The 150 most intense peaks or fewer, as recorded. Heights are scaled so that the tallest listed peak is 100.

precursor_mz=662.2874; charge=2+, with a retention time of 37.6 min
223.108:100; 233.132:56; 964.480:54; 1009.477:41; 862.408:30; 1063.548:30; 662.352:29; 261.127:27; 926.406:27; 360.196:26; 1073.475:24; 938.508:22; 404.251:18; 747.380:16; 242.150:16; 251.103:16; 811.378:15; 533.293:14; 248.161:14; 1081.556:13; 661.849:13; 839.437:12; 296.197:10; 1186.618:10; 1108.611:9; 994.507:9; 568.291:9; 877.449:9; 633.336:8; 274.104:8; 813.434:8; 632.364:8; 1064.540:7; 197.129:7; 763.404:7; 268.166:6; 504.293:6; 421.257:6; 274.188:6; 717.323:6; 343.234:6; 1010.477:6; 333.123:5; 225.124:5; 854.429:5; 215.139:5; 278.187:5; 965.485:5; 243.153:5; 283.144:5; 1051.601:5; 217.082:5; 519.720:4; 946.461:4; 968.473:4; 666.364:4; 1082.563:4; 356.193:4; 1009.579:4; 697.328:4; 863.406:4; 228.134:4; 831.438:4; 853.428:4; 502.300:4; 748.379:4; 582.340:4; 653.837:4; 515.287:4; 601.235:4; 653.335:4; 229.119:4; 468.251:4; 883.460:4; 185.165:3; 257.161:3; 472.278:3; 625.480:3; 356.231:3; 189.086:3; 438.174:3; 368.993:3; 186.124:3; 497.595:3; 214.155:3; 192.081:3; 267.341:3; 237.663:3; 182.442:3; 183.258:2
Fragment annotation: 274.19: y2 +VR; 421.26: y3 +F; 568.29: y4 +M(+15.99); 697.33: y5 +E; 811.38: y6 +N; 926.41: y7 +D; 1073.48: y8 +F; 251.10: b2 +SY; 257.16: y2-NH3; 504.29: y4-CH4SO; 633.34: y5-CH4SO; 747.38: y6-CH4SO; 862.41: y7-CH4SO; 1009.48: y8-CH4SO; 223.11: a2; 748.38: y6-CH4SO isotope; 863.41: y7-CH4SO isotope; 1010.48: y8-CH4SO isotope
Peptide candidates:
  SYFDNEM(+15.99)FVR	99%
Precursor error: +0.1 ppm
Intensity explained: 34%
Bond coverage: 7 of 9

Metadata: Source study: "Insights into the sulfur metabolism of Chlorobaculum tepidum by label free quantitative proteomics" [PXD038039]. Sample species: Chlorobaculum tepidum TLS. The sample: material: extracellular sulfur globules; time: 20 hours post incubation. Proteolysis was carried out with trypsin. Fragmentation = HCD.